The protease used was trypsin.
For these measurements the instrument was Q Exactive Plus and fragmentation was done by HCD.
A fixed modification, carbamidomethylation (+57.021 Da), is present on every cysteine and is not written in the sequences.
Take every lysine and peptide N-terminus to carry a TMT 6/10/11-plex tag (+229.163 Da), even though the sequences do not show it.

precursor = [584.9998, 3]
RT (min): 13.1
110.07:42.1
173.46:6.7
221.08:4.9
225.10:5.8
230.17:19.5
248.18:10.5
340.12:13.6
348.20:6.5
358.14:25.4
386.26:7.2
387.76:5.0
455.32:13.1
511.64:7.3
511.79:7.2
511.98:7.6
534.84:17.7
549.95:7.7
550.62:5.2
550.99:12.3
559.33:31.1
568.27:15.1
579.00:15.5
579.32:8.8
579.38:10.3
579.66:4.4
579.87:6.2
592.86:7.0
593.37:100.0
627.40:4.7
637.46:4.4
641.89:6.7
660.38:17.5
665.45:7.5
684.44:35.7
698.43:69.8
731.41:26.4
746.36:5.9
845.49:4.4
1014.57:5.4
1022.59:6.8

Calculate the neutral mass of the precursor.
M = (m/z − 1.00728) × 3 = 1751.978 Da.

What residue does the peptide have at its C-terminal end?
Aspartate (D)

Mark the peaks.
- 593.37: b7++
- 698.43: b9++
- 110.07: imm(H)
- 559.33: b3
- 731.41: b5
- 358.14: y3
- 230.17: tag ion
- 660.38: b4
- 579.00: parent-H2O+++
- 568.27: y5
- 340.12: y3-H2O
- 455.32: internal PK
- 579.32: parent-NH3+++
- 665.45: internal PKPI
- 511.79: y7++
- 1022.59: y7
- 641.89: b8++
- 348.20: internal PIH
- 225.10: internal HS
- 221.08: y2
- 627.40: internal TAPK

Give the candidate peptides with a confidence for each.
TIDTAPKPIHSD, probability 99%